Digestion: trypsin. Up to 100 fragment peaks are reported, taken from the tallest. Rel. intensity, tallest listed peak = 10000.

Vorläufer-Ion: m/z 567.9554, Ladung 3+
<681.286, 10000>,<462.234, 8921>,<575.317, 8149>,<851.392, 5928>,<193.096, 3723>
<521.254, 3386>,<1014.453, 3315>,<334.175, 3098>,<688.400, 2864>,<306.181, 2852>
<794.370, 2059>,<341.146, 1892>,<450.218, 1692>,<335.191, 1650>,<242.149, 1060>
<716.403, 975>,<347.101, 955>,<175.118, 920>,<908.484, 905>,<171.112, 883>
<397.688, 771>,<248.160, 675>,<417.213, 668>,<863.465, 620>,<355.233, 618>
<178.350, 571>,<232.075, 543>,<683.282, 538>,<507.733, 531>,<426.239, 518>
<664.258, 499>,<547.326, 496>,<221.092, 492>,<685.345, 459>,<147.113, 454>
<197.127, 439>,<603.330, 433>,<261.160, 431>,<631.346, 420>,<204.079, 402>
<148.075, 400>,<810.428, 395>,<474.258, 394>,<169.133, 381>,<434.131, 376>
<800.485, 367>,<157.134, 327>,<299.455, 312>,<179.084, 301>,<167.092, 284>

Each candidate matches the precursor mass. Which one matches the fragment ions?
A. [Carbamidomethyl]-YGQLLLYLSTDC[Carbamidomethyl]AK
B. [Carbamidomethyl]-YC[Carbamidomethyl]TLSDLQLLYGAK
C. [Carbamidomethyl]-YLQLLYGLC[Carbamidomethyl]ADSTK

C, peptide [Carbamidomethyl]-YLQLLYGLC[Carbamidomethyl]ADSTK. In terms of matched b and y ions, the counts are 7 for A, 2 for B and 18 for C.

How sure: very likely
What each peak is: {"681.286": "y6", "462.234": "b3", "575.317": "b4", "851.392": "y8", "193.096": "a1", "521.254": "y5", "1014.453": "y9", "334.175": "b2", "688.400": "b5", "306.181": "a2", "794.370": "y7", "341.146": "y6²⁺", "450.218": "y4", "335.191": "y3", "242.149": "internal LQ", "347.101": "internal C[Carbamidomethyl]AD", "908.484": "b7", "171.112": "internal GL", "397.688": "y7²⁺", "248.160": "y2", "355.233": "internal LQL", "232.075": "internal C[Carbamidomethyl]A", "507.733": "y9²⁺", "664.258": "y6-NH3", "547.326": "a4", "221.092": "b1", "147.113": "y1", "204.079": "internal C[Carbamidomethyl]A-CO", "434.131": "internal C[Carbamidomethyl]ADS"}